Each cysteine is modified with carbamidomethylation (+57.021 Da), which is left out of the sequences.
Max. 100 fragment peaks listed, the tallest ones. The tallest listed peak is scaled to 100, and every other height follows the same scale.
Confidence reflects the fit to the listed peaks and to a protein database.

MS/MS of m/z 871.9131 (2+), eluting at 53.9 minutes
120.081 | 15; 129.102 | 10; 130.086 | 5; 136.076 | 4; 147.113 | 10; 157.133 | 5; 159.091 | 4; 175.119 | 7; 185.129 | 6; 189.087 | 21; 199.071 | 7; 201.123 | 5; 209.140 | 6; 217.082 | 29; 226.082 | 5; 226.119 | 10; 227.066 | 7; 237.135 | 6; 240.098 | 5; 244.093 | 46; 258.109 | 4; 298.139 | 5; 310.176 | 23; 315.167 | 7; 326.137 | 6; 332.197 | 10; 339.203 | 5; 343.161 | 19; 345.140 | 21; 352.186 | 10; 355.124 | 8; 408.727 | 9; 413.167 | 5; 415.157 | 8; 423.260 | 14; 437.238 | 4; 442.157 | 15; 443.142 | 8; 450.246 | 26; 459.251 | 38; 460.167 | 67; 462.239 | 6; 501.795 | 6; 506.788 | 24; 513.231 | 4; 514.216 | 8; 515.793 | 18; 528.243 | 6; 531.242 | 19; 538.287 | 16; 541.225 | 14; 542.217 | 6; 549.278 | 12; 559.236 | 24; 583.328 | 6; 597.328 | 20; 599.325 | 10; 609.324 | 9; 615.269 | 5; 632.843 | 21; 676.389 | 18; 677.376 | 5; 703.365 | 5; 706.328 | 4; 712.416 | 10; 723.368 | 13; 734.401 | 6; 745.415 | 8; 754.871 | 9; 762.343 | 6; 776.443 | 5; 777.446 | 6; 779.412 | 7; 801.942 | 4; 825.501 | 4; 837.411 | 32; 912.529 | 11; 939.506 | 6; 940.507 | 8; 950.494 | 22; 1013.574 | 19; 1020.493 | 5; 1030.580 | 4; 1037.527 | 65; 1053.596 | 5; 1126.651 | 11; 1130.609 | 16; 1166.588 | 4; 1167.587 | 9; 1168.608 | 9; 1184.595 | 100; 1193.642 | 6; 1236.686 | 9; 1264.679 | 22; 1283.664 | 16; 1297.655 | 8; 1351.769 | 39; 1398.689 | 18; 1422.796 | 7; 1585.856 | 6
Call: SEQDVFSLNNADIYK 99%
Mods: none; Error: -2.4 ppm; Matched intensity: 53%; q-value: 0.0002; Protein match: Fatty acid synthase (PSYICH_LOCUS15116, A0A9P0DBQ1); Neutral mass: 1741.812 Da; Order not fixed by the main ion series: S1-E2
Peak assignments: y10 = 1184.595, b4 = 460.167, y9 = 1037.527, int(QD) = 244.093, y7 = 837.411, b2 = 217.082, b5 = 559.236, y2 = 310.176, y8 = 950.494, a2 = 189.087, b3 = 345.140, a5 = 531.242, int(QDV) = 343.161, y12 = 1398.689, y11 = 1283.664, y4 = 538.287, b4-H2O = 442.157, immonium F = 120.081, b5-H2O = 541.225, y3 = 423.260, y6 = 723.368, y1 = 147.113, y1-H2O = 129.102, y5 = 609.324, y13-H2O++ = 754.871, b4-NH3 = 443.142, int(NNAD) = 415.157, int(SLN) = 315.167, b2-H2O = 199.071, y1-NH3 = 130.086, int(EQ-H2O) = 240.098, int(SL) = 201.123, y9-NH3 = 1020.493, y10-H2O = 1166.588, int(EQ) = 258.109, immonium Y = 136.076

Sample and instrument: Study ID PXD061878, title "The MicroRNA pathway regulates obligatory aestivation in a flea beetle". The sample under study is from Psylliodes chrysocephalus. The sample: material: whole body, adult females (pool of 4). The proteins were cleaved with trypsin. Acquired on Q Exactive with HCD.